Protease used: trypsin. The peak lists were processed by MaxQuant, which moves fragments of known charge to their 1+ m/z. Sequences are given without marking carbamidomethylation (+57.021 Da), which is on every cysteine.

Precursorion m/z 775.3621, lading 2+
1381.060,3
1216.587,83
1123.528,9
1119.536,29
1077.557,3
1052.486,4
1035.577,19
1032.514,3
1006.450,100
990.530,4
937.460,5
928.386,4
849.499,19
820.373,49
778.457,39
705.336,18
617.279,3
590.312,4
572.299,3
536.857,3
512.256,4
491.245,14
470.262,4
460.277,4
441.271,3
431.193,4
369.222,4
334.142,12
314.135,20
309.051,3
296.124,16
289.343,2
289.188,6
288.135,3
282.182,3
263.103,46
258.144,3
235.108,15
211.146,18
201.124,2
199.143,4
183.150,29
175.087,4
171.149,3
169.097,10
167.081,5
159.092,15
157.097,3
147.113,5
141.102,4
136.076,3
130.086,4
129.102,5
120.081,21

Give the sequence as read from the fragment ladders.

The precursor at m/z 775.3621, charge 2+, has a neutral mass of 1548.710 Da.

Reading from the C-terminal end, the y series starts at water plus a proton (19.018):
y1 147.113: +128.095 = K
y3 289.188: +142.075 = maybe A + A
y5 491.245: +202.057 = a gap that fits D + S (order open)
y6 590.312: +99.067 = V
y8 820.373: +230.061 = maybe D + D
y9 1006.450: +186.077 = W
y10 1119.536: +113.086 = L/I
y11 1216.587: +97.051 = P
Last y -> MH+ (whole peptide): 333.13 = a gap that fits F + W, or M(+15.99) + W (order open)

b-ion ladder, read starting at the N-terminus, from a single proton (1.007):
b2 263.103: +262.096 = a gap that fits D + F, or M + M (order open)
b3 334.142: +71.039 = A
b4 431.193: +97.051 = P

Combined: [gap 262.096]APLW[gap 230.061]V[gap 202.057][gap 142.075]K. These steps give only the mass of each gap. Each L may be isoleucine.

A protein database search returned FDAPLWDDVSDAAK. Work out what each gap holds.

The gap of 262.096 is FD, calculated 262.095.
The gap of 230.061 is DD, calculated 230.054.
The gap of 202.057 is SD, calculated 202.059.
The gap of 142.075 is AA, calculated 142.074.
The peptide's calculated mass is 1548.710 Da.

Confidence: 99%
Peak identities: y1 at 147.113; y3 at 289.188; y5 at 491.245; y6 at 590.312; y8 at 820.373; y9 at 1006.450; y10 at 1119.536; y11 at 1216.587; b2 at 263.103; b3 at 334.142; b4 at 431.193; y1-H2O at 129.102; y1-NH3 at 130.086; y2-NH3 at 201.124; a2 at 235.108; int(AP-CO) at 141.102; int(AP) at 169.097; int(PL-CO) at 183.150; int(PL) at 211.146; int(APL) at 282.182; imm. F at 120.081; imm. W at 159.092